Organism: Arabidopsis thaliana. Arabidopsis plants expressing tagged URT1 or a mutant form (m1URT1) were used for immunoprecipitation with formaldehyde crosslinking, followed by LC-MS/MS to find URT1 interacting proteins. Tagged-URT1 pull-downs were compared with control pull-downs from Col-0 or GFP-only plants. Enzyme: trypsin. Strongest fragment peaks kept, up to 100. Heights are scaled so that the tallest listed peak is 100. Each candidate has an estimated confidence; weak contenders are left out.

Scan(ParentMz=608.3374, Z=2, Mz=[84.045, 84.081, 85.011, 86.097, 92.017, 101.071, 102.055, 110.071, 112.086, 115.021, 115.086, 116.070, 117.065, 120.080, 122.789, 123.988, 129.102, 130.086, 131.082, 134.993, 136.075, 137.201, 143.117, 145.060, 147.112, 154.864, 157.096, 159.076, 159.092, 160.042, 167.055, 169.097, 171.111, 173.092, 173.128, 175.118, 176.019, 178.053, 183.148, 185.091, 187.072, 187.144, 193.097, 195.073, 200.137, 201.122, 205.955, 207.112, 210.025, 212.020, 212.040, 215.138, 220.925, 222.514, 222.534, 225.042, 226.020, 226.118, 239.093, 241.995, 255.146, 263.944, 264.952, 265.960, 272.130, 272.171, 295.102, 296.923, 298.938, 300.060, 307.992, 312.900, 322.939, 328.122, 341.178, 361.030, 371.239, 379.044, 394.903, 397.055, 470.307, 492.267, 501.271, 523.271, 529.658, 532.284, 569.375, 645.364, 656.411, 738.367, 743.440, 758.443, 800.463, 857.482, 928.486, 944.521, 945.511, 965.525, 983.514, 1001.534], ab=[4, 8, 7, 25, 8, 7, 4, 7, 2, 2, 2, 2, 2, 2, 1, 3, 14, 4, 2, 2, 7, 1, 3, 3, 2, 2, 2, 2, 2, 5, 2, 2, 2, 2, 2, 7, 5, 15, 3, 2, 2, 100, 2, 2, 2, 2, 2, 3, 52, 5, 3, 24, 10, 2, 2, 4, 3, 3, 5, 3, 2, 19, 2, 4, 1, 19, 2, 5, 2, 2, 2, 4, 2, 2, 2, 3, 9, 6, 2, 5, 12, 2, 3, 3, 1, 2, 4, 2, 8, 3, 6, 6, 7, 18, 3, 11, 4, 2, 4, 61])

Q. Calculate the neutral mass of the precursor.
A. 1214.660 Da [(m/z − 1.00728) × 2].

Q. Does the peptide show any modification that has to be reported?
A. No.

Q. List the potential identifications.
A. TLGSGGSSVVVPR (confidence 99%)

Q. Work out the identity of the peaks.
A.
imm. L/I 86.10
imm. R-NH3 112.09
GS-CO internal 117.07
LG-CO internal 143.12
GS internal 145.06
LG internal 171.11
y1 175.12
a2 187.14
b2 215.14
y2-NH3 255.15
y2 272.17
b4-H2O 341.18
y3 371.24
y4 470.31
y11-H2O++ 492.27
y11++ 501.27
y5 569.38
y6 656.41
y7 743.44
y8 800.46
y9 857.48
y11 1001.53

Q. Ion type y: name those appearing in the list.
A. y1, y2, y3, y4, y5, y6, y7, y8, y9 and y11.

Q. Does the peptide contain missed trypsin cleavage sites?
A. No site was missed.

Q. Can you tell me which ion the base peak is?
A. m/z 187.144 = a2; the first 2 residues (TL), charge 1+, minus CO.